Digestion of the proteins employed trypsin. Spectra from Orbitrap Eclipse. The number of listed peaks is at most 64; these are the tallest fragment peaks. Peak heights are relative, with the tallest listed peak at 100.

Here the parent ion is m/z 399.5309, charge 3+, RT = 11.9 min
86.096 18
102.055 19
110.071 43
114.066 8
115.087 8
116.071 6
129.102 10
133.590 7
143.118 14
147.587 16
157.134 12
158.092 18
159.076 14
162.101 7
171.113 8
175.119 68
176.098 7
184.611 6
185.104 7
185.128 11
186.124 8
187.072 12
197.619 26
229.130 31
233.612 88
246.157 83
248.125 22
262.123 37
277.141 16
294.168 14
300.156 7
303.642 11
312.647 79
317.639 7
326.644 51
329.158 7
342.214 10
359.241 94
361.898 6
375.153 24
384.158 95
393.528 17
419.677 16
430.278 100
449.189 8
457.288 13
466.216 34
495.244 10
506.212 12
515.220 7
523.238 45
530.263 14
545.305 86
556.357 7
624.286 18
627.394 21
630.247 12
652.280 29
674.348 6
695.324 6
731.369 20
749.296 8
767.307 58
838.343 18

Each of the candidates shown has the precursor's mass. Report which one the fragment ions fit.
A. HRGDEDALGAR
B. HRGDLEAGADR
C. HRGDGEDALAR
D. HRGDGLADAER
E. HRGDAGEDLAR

Best fit: C
Matched ions (b and y): 9 for A, 8 for B, 21 for C, 11 for D and 12 for E.

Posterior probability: 99%
What each peak is: 86.096 -> immonium L/I, 102.055 -> immonium E, 110.071 -> immonium H, 147.587 -> b2^2+, 157.134 -> internal AL-CO, 158.092 -> y1-NH3, 159.076 -> internal GE-CO, 175.119 -> y1, 176.098 -> b3^2+, 185.128 -> internal AL, 187.072 -> internal GE, 229.130 -> y2-NH3, 233.612 -> b4^2+, 246.157 -> y2, 262.123 -> b5^2+, 277.141 -> b2-NH3, 294.168 -> b2, 300.156 -> internal DAL, 317.639 -> b6-H2O^2+, 326.644 -> b6^2+, 329.158 -> internal RGD, 342.214 -> y3-NH3, 359.241 -> y3, 375.153 -> b7-H2O^2+, 384.158 -> b7^2+, 393.528 -> parent-H2O^3+, 419.677 -> b8^2+, 430.278 -> y4, 449.189 -> b4-NH3, 466.216 -> b4, 495.244 -> a5, 506.212 -> b5-NH3, 523.238 -> b5, 530.263 -> y10^2+, 545.305 -> y5, 624.286 -> a6, 652.280 -> b6, 674.348 -> y6, 731.369 -> y7, 749.296 -> b7-H2O, 767.307 -> b7, 838.343 -> b8